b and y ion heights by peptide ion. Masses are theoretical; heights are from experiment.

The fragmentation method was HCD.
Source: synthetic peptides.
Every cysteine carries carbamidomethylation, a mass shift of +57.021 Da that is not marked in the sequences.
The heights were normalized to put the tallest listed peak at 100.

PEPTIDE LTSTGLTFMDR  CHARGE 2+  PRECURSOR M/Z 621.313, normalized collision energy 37
1027.488   100.0% [y9]
175.119   81.5% [y1]
839.408   79.6% [y7]
669.302   69.2% [y5]
940.456   41.1% [y8]
215.139   38.0% [b2]
1128.535   35.4% [y10]
568.255   28.8% [y4]
782.387   26.6% [y6]
421.186   13.5% [y3]
290.146   6.9% [y2]

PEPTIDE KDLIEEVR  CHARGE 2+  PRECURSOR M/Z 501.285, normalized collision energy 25
873.468   100.0% [y7]
758.441   50.3% [y6]
274.187   47.2% [y2]
532.273   38.9% [y4]
645.357   31.6% [y5]
728.383   24.1% [b6]
244.129   18.1% [b2]
357.213   14.0% [b3]
403.230   11.8% [y3]
470.297   11.0% [b4]
175.119   7.2% [y1]
827.451   3.1% [b7]
599.340   2.2% [b5]

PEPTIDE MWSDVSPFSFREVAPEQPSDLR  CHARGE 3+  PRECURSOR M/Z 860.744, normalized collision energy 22
1132.053   100.0% [y20^2]
981.489   59.5% [y17^2]
937.973   40.1% [y16^2]
318.127   28.8% [b2]
1088.537   18.6% [y19^2]
1031.024   13.5% [y18^2]
941.469   11.0% [y8]
1225.093   9.3% [y21^2]
288.203   8.9% [y2]
471.238   8.5% [y8^2]
619.254   8.3% [b5]
520.186   7.1% [b4]
1012.506   5.9% [y9]
820.382   4.8% [b14^2]
706.286   4.4% [b6]
405.159   4.1% [b3]
587.315   4.1% [y5]
1639.757   3.5% [b14]
784.864   3.4% [b13^2]
815.913   2.5% [y14^2]
715.373   2.3% [y6]
844.416   2.2% [y7]
735.330   2.1% [b12^2]
772.397   2.0% [y13^2]
889.447   1.8% [y15^2]
997.459   1.4% [b17^2]
698.863   1.4% [y12^2]
506.757   1.3% [y9^2]
1568.720   1.0% [b13]
175.119   1.0% [y1]

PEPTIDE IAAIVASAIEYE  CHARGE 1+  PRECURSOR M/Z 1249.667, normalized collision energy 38
256.166   100.0% [b3]
185.128   47.1% [b2]
369.250   15.2% [b4]
468.318   5.1% [b5]
311.124   4.3% [y2]
539.355   4.2% [b6]
148.060   3.7% [y1]
697.424   2.1% [b8]
626.387   1.5% [b7]